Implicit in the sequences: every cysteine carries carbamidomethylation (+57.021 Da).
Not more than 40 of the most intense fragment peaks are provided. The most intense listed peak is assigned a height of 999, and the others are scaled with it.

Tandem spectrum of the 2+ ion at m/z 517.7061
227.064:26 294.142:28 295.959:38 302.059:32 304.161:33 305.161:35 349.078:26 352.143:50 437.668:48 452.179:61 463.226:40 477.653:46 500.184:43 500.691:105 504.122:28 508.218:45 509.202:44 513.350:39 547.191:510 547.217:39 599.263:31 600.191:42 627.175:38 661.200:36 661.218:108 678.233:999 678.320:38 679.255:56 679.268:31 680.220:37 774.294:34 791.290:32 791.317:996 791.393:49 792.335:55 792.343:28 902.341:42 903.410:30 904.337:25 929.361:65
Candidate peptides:
1. DQIMY[Phospho]ER, probability 99%
Calculated mass: 1033.3940 Da
Precursor error: +3.5 ppm
Intensity explained: 66%
Backbone bonds with an ion: 4 of 6
Protein match: Nuclear valosin-containing protein-like (NVL, O15381)
Stretches of unproven order: D1-Q2, E6-R7
Identified fragments: 227.064 is b2-NH3 | 304.161 is y2 | 504.122 is internal MY[Phospho]E | 547.191 is y3 | 661.200 is y4-NH3 | 678.233 is y4 | 774.294 is y5-NH3 | 791.317 is y5 | 902.341 is y6-NH3

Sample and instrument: Source species: Homo sapiens. Experimental condition: strain: HEK293T; material: cell lysate; extract: TiO2 phosphopeptide enrichment. Enzyme used for proteolysis: trypsin.